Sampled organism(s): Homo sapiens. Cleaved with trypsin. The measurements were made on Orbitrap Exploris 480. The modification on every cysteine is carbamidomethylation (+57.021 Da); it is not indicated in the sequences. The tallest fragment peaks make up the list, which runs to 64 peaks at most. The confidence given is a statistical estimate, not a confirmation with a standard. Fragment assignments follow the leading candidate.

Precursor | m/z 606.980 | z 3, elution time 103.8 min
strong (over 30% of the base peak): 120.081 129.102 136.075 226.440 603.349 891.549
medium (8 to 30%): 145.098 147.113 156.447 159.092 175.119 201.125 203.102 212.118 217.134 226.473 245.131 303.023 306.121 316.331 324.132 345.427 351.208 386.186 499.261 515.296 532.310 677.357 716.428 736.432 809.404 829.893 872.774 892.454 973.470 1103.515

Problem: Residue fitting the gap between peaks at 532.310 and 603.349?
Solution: A residue mass of 71.037, that of alanine (A), matches the observed gap of 71.039.

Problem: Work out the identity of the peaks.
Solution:
* 147.11 = y1 +K
* 532.31 = y5
* 603.35 = y6 +A
* 716.43 = y7 +I
* 386.19 = b3 +TFH
* 499.26 = b4 +I
* 809.40 = b6 +FY
* 1103.52 = b8 +YM
* 129.10 = y1-H2O
* 120.08 = immonium F
* 136.08 = immonium Y

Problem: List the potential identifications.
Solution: TFHIFYYMIAGAKEK (very high, 99%)